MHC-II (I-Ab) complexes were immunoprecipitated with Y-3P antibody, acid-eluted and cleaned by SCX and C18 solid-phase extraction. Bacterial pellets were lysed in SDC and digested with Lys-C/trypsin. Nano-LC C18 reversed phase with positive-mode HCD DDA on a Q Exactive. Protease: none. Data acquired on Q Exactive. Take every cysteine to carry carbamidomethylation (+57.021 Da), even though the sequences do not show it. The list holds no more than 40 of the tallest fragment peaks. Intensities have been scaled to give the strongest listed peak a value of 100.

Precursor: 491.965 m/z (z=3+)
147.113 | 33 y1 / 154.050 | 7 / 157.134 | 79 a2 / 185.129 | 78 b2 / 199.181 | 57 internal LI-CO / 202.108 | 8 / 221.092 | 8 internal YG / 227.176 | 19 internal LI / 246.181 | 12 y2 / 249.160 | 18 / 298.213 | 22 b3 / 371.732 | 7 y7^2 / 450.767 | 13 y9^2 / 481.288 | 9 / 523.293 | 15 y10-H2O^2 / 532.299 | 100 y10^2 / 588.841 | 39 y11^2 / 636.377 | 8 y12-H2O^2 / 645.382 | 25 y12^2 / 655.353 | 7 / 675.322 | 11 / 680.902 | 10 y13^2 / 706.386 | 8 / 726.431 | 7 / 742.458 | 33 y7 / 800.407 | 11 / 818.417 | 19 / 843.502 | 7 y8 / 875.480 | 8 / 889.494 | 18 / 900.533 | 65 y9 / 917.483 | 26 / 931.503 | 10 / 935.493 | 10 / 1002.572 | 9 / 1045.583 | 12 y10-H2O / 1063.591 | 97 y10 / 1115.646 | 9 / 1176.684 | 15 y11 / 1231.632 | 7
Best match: LALIYGTPRAATVK
Probability: 99%
Next best: -
Modified residues: none | Elemental formula: C68H116N18O18 | Calculated monoisotopic mass: 1472.8715 Da | Cleavages seen: 9 of 13 | Measured neutral mass: 1472.873 Da | Residues whose order the peaks leave open: P8-T12